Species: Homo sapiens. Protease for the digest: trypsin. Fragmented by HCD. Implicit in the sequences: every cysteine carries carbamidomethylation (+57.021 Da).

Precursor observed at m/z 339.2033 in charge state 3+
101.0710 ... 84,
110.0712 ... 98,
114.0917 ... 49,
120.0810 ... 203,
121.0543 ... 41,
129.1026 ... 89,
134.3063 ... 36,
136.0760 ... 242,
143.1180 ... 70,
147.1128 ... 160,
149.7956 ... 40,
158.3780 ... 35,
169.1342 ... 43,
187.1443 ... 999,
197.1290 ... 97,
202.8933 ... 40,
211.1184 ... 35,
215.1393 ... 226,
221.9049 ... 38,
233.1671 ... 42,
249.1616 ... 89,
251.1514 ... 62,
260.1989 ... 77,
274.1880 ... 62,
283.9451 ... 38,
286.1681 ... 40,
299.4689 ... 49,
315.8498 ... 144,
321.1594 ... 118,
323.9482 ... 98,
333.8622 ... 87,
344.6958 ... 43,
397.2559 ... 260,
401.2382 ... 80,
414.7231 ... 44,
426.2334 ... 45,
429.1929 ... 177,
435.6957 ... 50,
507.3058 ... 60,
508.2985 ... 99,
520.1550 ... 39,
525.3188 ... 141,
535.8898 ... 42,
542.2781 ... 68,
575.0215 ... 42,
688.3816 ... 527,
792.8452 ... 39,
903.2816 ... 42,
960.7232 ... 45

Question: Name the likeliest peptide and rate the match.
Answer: ITLYQHLK (secure)

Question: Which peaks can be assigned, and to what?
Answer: 101.0710: immonium Q; 110.0712: immonium H; 129.1026: y1-H2O; 136.0760: immonium Y; 147.1128: y1; 187.1443: a2; 197.1290: b2-H2O; 215.1393: b2; 251.1514: internal HL; 260.1989: y2; 344.6958: y5²⁺; 397.2559: y3; 401.2382: y6²⁺; 429.1929: internal YQH; 507.3058: y4-H2O; 508.2985: y4-NH3; 525.3188: y4; 542.2781: internal LYQH; 688.3816: y5

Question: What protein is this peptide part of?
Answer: Nesprin-1 (SYNE1, Q8NF91), residues 6729 to 6736.

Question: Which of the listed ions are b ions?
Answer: b2.

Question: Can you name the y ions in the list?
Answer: y1, y2, y3, y4, y5 and y6.